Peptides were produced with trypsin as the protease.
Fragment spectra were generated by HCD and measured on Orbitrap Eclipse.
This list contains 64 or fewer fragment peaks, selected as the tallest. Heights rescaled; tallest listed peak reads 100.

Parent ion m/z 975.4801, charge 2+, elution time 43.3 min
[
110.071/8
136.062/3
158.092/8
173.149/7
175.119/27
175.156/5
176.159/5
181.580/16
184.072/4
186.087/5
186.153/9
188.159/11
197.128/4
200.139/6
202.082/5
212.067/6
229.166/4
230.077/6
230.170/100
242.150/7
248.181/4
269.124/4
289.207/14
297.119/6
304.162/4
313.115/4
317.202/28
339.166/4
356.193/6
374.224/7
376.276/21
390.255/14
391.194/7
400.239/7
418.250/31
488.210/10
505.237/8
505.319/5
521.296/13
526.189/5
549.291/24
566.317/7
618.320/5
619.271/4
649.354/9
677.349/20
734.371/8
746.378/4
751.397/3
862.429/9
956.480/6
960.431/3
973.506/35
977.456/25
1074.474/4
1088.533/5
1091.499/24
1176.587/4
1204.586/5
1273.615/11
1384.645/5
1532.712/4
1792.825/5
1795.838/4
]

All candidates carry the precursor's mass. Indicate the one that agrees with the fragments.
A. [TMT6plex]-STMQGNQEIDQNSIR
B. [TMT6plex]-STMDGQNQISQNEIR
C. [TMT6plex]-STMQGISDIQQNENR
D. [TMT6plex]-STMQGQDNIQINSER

Result: D, [TMT6plex]-STMQGQDNIQINSER. b and y ion matches: 8 for A, 8 for B, 8 for C and 19 for D.

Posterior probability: 0.99
What each peak is:
y1-NH3 158.092
y1 175.119
NS-H2O internal 184.072
QG internal 186.087
NS internal 202.082
DN internal 230.077
cleaved tag 230.170
IQ internal 242.150
a1 289.207
y2 304.162
b1 317.202
NIQ internal 356.193
a2 390.255
y3 391.194
b2-H2O 400.239
b2 418.250
y4-NH3 488.210
y4 505.237
a3 521.296
b3 549.291
y5 618.320
a4 649.354
b4 677.349
b5 734.371
y6 746.378
b6 862.429
y8-NH3 956.480
b7-NH3 960.431
y8 973.506
b7 977.456
b8-NH3 1074.474
y9 1088.533
b8 1091.499
a9 1176.587
b9 1204.586
y11 1273.615
y12-NH3 1384.645
y13 1532.712